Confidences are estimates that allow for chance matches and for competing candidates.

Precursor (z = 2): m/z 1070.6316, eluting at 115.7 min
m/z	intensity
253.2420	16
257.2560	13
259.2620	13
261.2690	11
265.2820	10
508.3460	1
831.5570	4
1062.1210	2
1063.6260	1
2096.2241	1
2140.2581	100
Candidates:
#1 [TMTpro]-GVFITNSTGQPLIGK[TMTpro] - 60%
Fragment matches: 508.3460 = y2 | 831.5570 = y5 | 1062.1210 = prec-17^2 | 2140.2581 = prec

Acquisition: Material from Cricetulus griseus was analysed. Experimental condition: run type: fraction series; strain: CHO-K1 GS; material: cells; extract: tryptic peptides, high pH reversed-phase fraction; fraction: fraction 4. The digest was prepared with trypsin. The instrument was timsTOF Pro.